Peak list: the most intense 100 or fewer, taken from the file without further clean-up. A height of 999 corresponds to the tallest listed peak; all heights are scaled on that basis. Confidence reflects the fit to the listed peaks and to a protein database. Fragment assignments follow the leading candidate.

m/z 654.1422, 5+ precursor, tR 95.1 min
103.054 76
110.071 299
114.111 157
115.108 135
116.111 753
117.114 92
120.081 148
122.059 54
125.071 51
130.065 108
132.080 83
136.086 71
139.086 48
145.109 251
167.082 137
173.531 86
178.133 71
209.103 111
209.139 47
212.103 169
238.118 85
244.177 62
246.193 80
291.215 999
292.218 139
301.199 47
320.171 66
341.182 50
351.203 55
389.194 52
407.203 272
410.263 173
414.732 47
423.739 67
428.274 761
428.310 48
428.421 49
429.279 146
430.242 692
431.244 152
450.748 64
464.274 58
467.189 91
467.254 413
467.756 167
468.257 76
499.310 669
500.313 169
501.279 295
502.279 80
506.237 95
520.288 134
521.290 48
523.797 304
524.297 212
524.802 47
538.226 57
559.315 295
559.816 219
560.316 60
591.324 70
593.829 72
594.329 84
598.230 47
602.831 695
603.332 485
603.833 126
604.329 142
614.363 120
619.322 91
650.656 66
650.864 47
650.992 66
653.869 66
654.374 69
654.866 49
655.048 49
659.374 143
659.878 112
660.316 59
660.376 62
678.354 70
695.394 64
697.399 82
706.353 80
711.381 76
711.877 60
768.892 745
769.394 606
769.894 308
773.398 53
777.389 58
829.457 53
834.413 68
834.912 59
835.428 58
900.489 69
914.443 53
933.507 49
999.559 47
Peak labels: 291.215: y_1 +K[+144.1021] | 428.274: y_2 +H | 499.310: y_3 +A | 423.739: y_6++ +D[-18.0106]LH | 933.507: y_7 +S | 467.254: y_7++ | 523.797: y_8++ +L | 559.315: y_9++ +A | 602.831: y_10++ +S | 659.374: y_11++ +L | 244.177: b_1 +[+144.1021]-V | 430.242: b_3 +AD | 501.279: b_4 +A | 614.363: b_5 +L | 829.457: b_7 +TN | 900.489: b_8 +A | 999.559: b_9 +V | 711.381: b_13++ | 768.892: b_14++ +D | 834.413: b_15++ +M | 410.263: y_2-H2O | 414.732: y_6-H2O++ | 593.829: y_10-H2O++ | 650.864: y_11-NH3++ | 697.399: b_6-H2O | 209.103: int. AH | 212.103: int. PN | 467.189: int. HVDD | 110.071: immonium H | 145.109: tag ion | 114.111: reporter | 115.108: reporter | 116.111: reporter | 117.114: reporter | 292.218: y_1 M+1 | 429.279: y_2 M+1 | 431.244: b_3 M+1 | 467.756: y_7++ M+1 | 468.257: y_7++ M+2 | 500.313: y_3 M+1 | 502.279: b_4 M+1 | 524.297: y_8++ M+1 | 524.802: y_8++ M+2 | 559.816: y_9++ M+1 | 560.316: y_9++ M+2 | 594.329: y_10-H2O++ M+1 | 603.332: y_10++ M+1 | 603.833: y_10++ M+2 | 604.329: y_10++ M+3 | 659.878: y_11++ M+1 | 660.376: y_11++ M+2 | 711.877: b_13++ M+1 | 769.394: b_14++ M+1 | 769.894: b_14++ M+2 | 834.912: b_15++ M+1
Suggested sequence: [+144.1021]-VADALTNAVAHVDDMPNALSALSD[-18.0106]LHAHK[+144.1021]
Match probability: 0.85
Mods: an iTRAQ 4-plex tag on the N-terminus, dehydration on D24 and an iTRAQ 4-plex tag on K29; Molecular formula: C136[13C]6H228N40[15N]2O44S; Monoisotopic mass: 3265.6757 Da; Precursor error: -0.3 ppm; Intensity explained: 79%; Cleavages seen: 19 of 28; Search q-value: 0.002; Protein's organism: Homo sapiens; Order taken from the database: A2-D3, T6-N7, A10-D13, P16-A18, D24-H26

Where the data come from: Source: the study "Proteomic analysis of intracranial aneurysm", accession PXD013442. Source organism: Homo sapiens. The study examines the proteomic basis of intracranial aneurysm formation, rupture and subsequent cerebral vasospasm. Pooled brain vessel tissue and serum from three patient subgroups with intracranial aneurysm and a control group without cerebrovascular disorder were compared by iTRAQ labelling, with each run holding all four groups. Recorded for this sample: material: brain vessel tissue; groups in itraq mix: control and three intracranial aneurysm subgroups (pooled). The proteins were cleaved with trypsin. MS2 spectra: HCD, acquired on LTQ Orbitrap.